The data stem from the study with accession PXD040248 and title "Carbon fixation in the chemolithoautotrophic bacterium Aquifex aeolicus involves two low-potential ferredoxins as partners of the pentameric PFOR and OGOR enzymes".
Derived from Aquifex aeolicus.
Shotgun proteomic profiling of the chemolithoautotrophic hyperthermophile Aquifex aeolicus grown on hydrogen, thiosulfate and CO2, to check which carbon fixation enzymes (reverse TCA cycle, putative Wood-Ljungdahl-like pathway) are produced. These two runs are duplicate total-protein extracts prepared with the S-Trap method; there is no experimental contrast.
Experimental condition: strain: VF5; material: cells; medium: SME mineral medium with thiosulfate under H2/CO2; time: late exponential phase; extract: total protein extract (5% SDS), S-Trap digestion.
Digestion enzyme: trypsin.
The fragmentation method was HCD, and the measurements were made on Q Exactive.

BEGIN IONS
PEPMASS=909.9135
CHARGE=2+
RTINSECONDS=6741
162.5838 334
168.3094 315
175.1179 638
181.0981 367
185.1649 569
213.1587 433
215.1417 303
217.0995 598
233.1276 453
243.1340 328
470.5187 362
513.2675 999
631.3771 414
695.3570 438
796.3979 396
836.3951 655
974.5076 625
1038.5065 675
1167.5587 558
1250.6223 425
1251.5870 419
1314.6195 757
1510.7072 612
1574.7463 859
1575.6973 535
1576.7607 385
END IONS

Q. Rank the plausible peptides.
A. M[+15.9949]PPYFEGGQTPLYM[+15.9949]R - 99%

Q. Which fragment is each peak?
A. y1 (175.1179), b2-CH4SO (181.0981), a2 (217.0995), y5 (695.3570), y6 (796.3979), y14++ (836.3951), y9-CH4SO (974.5076), y9 (1038.5065), y10 (1167.5587), y11-CH4SO (1250.6223), y11 (1314.6195), y13 (1574.7463)